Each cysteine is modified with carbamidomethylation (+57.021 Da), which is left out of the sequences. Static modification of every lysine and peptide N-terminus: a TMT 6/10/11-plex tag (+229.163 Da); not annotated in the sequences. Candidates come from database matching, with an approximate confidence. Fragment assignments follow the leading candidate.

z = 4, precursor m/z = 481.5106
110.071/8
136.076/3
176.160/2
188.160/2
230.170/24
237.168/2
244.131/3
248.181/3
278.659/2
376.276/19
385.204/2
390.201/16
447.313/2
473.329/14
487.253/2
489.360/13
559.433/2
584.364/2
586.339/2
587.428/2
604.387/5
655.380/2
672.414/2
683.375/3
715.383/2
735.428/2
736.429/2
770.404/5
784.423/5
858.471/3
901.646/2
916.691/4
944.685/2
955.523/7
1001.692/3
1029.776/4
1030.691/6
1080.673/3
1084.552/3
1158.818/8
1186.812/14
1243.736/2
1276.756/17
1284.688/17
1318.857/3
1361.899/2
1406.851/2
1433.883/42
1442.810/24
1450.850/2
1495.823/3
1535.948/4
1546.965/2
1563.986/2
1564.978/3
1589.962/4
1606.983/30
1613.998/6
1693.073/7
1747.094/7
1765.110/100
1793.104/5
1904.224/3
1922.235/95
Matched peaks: 376.28 = y1; 473.33 = y2; 237.17 = y2 2+; 858.47 = y5; 955.52 = y6; 390.20 = b1; 487.25 = b2; 683.38 = b4; 784.42 = b5; 584.36 = y3-NH3; 655.38 = a4; 230.17 = tag ion
Candidates, best first:
  CPPVTPSPPCQPK	highly likely, 90%
PTMs: only the fixed ones | Formula: C79[13C]8H141N19[15N]2O23S2 | Theoretical neutral mass: 1922.0160 Da | Matched intensity: 17% | Bond coverage: 8 of 12 | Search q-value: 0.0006 | Neutral mass: 1922.013 Da | Residues whose order the peaks leave open: P3-V4, P6-S7, P9-Q11

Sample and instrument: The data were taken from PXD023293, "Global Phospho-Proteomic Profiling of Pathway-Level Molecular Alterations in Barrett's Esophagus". This sample is of Homo sapiens origin. Sample conditions: material: esophageal biopsy; multiplexed: Barrett's esophagus, paired adjacent normal and non-Barrett's control biopsies. The peptides result from digestion with trypsin. Run on Q Exactive HF-X. The peak lists were processed by MaxQuant, which moves fragments of known charge to their 1+ m/z.